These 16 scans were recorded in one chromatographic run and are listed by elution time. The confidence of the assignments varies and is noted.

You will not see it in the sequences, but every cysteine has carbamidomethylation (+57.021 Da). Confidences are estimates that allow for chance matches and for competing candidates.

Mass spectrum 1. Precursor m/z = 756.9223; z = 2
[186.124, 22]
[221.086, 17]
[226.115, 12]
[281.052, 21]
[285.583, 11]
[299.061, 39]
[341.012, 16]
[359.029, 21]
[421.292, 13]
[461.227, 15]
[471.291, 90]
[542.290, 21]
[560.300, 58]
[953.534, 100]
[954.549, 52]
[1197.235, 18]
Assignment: TSSGKVPVNATPGAVK
How sure: 60%
Other contenders: n/a
Ion assignments: {"186.124": "internal GK", "461.227": "b5+", "471.291": "y5+", "542.290": "b6-H2O+", "560.300": "b6+", "953.534": "y10+"}

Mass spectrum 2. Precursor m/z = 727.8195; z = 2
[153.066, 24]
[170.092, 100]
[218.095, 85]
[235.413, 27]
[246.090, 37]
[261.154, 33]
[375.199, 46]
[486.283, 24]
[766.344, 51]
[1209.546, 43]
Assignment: NMNDTLNNYNNK
How sure: 90%
Other contenders: n/a
Ion assignments: {"218.095": "a2+", "246.090": "b2+", "261.154": "y2+", "375.199": "y3+", "766.344": "y6+", "1209.546": "y10+"}

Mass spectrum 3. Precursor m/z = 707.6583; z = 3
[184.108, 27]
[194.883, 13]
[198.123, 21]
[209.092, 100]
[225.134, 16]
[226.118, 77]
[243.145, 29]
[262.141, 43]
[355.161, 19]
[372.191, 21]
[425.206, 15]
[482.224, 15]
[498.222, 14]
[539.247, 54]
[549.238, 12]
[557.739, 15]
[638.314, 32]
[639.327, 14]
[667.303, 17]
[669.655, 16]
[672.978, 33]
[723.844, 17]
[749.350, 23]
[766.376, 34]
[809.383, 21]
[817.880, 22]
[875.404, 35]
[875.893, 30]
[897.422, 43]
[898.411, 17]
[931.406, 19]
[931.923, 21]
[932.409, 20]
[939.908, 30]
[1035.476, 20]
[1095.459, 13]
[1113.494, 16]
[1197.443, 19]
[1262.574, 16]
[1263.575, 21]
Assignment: NKEDSTALNNHMQVGGYDK
How sure: 99%
Other contenders: n/a
Ion assignments: {"225.134": "b2-H2O+", "226.118": "b2-NH3+", "243.145": "b2+", "262.141": "y2+", "355.161": "b3-NH3+", "372.191": "b3+", "425.206": "y3+", "482.224": "y4+", "539.247": "y5+", "638.314": "y6+", "723.844": "y13++", "749.350": "y7-NH3+", "766.376": "y7+", "809.383": "y15-NH3++", "817.880": "y15++", "875.404": "y16++", "897.422": "y8+", "931.406": "y17-NH3++", "939.908": "y17++", "1262.574": "y11+", "1263.575": "y11+ isotope"}

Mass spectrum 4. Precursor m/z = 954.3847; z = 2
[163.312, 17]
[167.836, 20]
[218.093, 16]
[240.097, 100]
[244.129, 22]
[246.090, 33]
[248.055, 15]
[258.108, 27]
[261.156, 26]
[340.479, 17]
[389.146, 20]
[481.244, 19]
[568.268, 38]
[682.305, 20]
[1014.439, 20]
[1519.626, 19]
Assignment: (+42.01)-TNMNYNNSNMNSGYNK
How sure: 90%
Other contenders: n/a
Ion assignments: {"240.097": "b2-H2O+", "244.129": "y2-NH3+", "246.090": "internal NM", "258.108": "b2+", "261.156": "y2+", "389.146": "b3+", "481.244": "y4+", "568.268": "y5+", "682.305": "y6+", "1014.439": "y9+", "1519.626": "y13+"}

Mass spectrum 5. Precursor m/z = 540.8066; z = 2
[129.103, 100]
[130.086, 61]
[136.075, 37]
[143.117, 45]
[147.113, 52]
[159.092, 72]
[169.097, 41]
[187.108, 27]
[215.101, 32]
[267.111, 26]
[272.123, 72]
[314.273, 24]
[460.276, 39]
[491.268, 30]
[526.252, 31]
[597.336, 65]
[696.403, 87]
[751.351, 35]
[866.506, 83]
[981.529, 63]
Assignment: VDGIVHEALK
How sure: 99%
Other contenders: n/a
Ion assignments: {"129.103": "y1-H2O+", "130.086": "y1-NH3+", "147.113": "y1+", "187.108": "a2+", "215.101": "b2+", "272.123": "b3+", "460.276": "y4+", "491.268": "y9++", "597.336": "y5+", "696.403": "y6+", "866.506": "y8+", "981.529": "y9+"}

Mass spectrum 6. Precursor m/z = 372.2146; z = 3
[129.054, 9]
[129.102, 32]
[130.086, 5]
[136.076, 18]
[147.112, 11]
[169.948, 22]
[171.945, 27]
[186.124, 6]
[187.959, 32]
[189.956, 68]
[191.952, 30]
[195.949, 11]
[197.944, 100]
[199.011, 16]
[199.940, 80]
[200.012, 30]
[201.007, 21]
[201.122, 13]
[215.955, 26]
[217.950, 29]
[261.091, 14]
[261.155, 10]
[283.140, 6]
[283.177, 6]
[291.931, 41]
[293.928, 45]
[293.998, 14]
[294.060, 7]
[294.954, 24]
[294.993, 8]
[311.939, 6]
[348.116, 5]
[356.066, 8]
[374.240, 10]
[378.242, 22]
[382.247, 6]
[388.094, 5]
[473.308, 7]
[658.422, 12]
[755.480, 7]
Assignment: MEVPGKVIGGK
How sure: 90%
Other contenders: n/a
Ion assignments: {"129.102": "y1-H2O+", "130.086": "y1-NH3+", "147.112": "y1+", "186.124": "y2-H2O+", "261.091": "b2+", "261.155": "y3+", "374.240": "y4+", "378.242": "y8++", "473.308": "y5+", "658.422": "y7+", "755.480": "y8+"}

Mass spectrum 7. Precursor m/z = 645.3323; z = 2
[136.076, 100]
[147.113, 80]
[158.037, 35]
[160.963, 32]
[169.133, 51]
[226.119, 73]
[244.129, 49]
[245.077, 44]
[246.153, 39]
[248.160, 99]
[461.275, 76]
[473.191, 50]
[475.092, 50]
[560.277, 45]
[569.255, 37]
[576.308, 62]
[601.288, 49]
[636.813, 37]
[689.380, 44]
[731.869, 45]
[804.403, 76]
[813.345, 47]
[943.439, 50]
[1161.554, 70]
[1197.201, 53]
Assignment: KDEIDIDNVTK
How sure: 99%
Other contenders: n/a
Ion assignments: {"147.113": "y1+", "226.119": "b2-H2O+", "244.129": "b2+", "245.077": "internal DE", "248.160": "y2+", "461.275": "y4+", "473.191": "internal DEID", "576.308": "y5+", "601.288": "b5+", "636.813": "precursor-NH3++", "689.380": "y6+", "804.403": "y7+", "943.439": "b8+", "1161.554": "y10+"}

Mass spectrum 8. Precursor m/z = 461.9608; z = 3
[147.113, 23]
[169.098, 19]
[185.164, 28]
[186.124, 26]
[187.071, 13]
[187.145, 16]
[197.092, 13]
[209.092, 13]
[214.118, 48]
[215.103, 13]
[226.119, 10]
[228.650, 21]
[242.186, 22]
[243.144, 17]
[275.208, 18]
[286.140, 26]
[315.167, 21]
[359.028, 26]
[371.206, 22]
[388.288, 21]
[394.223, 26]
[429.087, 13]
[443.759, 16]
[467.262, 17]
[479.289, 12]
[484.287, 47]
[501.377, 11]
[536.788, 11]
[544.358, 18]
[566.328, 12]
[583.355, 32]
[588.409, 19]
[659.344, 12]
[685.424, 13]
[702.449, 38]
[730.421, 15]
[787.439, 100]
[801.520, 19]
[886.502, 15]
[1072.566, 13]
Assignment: NKQIVVNSILKK
How sure: 99%
Other contenders: n/a
Ion assignments: {"147.113": "y1+", "226.119": "b2-NH3+", "243.144": "b2+", "275.208": "y2+", "315.167": "internal NSI", "371.206": "b3+", "388.288": "y3+", "467.262": "b4-NH3+", "484.287": "b4+", "501.377": "y4+", "566.328": "b5-NH3+", "583.355": "b5+", "588.409": "y5+", "685.424": "y6-NH3+", "702.449": "y6+", "801.520": "y7+"}

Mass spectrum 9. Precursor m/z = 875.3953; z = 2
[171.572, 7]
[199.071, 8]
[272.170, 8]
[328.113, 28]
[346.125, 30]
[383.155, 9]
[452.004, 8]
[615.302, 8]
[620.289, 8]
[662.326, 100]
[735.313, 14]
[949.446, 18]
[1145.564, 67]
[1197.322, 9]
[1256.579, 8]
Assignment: ESEMQPVTLDNTEEK
How sure: 90%
Other contenders: n/a
Ion assignments: {"199.071": "b2-H2O+", "328.113": "b3-H2O+", "346.125": "b3+", "620.289": "y5+", "735.313": "y6+", "949.446": "y8+", "1145.564": "y10+"}

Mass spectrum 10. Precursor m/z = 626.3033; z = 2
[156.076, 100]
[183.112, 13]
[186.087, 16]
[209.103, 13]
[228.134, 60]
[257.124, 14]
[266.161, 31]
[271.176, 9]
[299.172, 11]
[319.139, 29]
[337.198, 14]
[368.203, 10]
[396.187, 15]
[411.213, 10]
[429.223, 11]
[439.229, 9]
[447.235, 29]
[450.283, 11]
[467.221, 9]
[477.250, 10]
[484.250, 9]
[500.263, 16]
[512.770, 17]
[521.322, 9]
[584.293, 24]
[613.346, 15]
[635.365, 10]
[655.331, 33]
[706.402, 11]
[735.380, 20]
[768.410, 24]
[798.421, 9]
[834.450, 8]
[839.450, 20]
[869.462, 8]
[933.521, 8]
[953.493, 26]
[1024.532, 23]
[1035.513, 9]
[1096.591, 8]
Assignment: DTSNVMNITTR
How sure: 90%
Other contenders: n/a
Ion assignments: {"735.380": "y6+", "834.450": "y7+", "1035.513": "y9+"}

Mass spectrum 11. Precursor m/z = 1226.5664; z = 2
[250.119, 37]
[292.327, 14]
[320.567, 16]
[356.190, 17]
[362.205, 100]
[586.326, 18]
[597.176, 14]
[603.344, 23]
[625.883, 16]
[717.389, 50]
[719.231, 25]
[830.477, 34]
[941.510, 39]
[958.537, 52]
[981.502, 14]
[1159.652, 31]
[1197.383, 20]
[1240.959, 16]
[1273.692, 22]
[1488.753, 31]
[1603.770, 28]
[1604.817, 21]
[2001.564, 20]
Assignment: NYDNNDLDDTNSIQLNQISQK
How sure: 90%
Other contenders: n/a
Ion assignments: {"250.119": "a2+", "362.205": "y3+", "586.326": "y5-NH3+", "603.344": "y5+", "717.389": "y6+", "719.231": "b6-NH3+", "830.477": "y7+", "941.510": "y8-NH3+", "958.537": "y8+", "1488.753": "y13+", "1603.770": "y14+"}

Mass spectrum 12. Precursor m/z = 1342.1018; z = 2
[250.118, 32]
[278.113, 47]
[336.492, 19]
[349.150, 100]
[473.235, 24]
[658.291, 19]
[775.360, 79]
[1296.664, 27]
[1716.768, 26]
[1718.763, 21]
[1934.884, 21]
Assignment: NYALEASSMGLSNNDNNISSQYYK
How sure: 90%
Other contenders: n/a
Ion assignments: {"250.118": "a2+", "278.113": "b2+", "349.150": "b3+", "473.235": "y3+", "775.360": "y6+", "1716.768": "y15+", "1934.884": "y17+"}

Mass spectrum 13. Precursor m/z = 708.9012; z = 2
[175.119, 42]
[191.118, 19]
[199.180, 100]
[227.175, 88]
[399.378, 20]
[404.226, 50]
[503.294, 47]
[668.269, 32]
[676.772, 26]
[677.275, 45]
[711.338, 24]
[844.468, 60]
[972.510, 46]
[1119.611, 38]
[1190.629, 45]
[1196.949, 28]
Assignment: LLAFQNNIVTQR
How sure: 99%
Other contenders: n/a
Ion assignments: {"175.119": "y1+", "199.180": "a2+", "227.175": "b2+", "404.226": "y3+", "503.294": "y4+", "844.468": "y7+", "972.510": "y8+", "1190.629": "y10+"}

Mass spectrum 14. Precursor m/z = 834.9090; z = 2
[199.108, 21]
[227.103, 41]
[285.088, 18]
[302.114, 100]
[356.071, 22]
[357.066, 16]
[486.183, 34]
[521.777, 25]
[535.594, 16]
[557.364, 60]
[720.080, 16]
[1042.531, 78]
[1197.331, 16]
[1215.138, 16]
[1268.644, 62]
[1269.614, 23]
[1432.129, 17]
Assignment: WDVPEPSEGDPSILK
How sure: 90%
Other contenders: n/a
Ion assignments: {"199.108": "internal PE-CO", "227.103": "internal PE", "302.114": "b2+", "486.183": "internal PSEGD", "521.777": "y10++", "557.364": "y5+", "1042.531": "y10+", "1268.644": "y12+"}

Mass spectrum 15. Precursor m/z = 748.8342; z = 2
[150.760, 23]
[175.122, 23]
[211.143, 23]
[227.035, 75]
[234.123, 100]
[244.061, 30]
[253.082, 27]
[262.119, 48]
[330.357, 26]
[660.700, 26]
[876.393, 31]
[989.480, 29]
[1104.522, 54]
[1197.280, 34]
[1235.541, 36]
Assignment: NFMDININDMNR
How sure: 90%
Other contenders: n/a
Ion assignments: {"175.122": "y1+", "234.123": "a2+", "262.119": "b2+", "876.393": "y7+", "989.480": "y8+", "1104.522": "y9+", "1235.541": "y10+"}

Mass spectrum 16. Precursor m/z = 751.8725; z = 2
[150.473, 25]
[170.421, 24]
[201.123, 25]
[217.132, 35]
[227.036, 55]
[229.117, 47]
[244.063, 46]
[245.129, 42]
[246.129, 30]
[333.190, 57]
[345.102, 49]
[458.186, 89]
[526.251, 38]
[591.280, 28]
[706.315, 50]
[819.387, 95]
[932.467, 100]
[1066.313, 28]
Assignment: IDDNIILDEEWK
How sure: 99%
Other contenders: n/a
Ion assignments: {"201.123": "a2+", "229.117": "b2+", "333.190": "y2+", "345.102": "internal DDN", "458.186": "b4+", "591.280": "y4+", "819.387": "y6+", "932.467": "y7+"}

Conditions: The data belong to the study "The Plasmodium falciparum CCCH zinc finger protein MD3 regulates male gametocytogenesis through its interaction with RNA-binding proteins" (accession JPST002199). Enzymatic digestion was performed using trypsin. Precursors were fragmented using HCD.